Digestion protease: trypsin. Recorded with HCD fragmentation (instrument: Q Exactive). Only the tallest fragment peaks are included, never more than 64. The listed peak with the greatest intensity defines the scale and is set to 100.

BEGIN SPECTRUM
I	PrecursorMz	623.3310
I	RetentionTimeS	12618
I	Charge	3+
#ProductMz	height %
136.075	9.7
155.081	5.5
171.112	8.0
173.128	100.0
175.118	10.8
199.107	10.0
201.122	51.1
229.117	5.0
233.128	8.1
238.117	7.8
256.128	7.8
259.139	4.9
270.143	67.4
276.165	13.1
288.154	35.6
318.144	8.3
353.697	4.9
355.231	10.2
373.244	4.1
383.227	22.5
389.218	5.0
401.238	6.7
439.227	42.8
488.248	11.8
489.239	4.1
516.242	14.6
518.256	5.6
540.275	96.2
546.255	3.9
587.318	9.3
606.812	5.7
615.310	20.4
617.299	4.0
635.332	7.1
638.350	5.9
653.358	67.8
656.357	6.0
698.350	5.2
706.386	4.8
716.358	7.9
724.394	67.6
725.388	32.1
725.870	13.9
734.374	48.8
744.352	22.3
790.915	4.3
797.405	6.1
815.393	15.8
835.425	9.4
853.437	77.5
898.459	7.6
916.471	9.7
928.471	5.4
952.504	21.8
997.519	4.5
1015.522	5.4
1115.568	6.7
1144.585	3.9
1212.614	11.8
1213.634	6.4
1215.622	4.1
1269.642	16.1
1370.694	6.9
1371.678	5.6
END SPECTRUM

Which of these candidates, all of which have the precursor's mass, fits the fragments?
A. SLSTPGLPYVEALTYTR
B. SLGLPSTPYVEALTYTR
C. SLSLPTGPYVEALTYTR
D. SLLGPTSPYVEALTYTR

Chosen: C (SLSLPTGPYVEALTYTR). Counting the matched b and y ions gives 18 for A, 16 for B, 22 for C and 16 for D.

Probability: 99%
Marked peaks:
| m/z | ion |
|---|---|
| 136.075 | Y immonium |
| 155.081 | int GP |
| 171.112 | int PT-CO |
| 173.128 | a2 |
| 175.118 | y1 |
| 199.107 | int PT |
| 201.122 | b2 |
| 229.117 | int VE |
| 238.117 | int PTG-H2O |
| 256.128 | int PTG |
| 259.139 | y2-NH3 |
| 270.143 | b3-H2O |
| 276.165 | y2 |
| 288.154 | b3 |
| 318.144 | int GPY |
| 353.697 | y6-H2O++ |
| 373.244 | a4 |
| 383.227 | b4-H2O |
| 401.238 | b4 |
| 439.227 | y3 |
| 516.242 | int PTGPY |
| 540.275 | y4 |
| 606.812 | y10++ |
| 615.310 | int PTGPYV |
| 638.350 | b7-H2O |
| 653.358 | y5 |
| 656.357 | b7 |
| 706.386 | y6-H2O |
| 724.394 | y6 |
| 734.374 | y13++ |
| 790.915 | y14++ |
| 835.425 | y7-H2O |
| 853.437 | y7 |
| 898.459 | b9-H2O |
| 916.471 | b9 |
| 952.504 | y8 |
| 1115.568 | y9 |
| 1144.585 | b11 |
| 1212.614 | y10 |
| 1215.622 | b12 |
| 1269.642 | y11 |
| 1370.694 | y12 |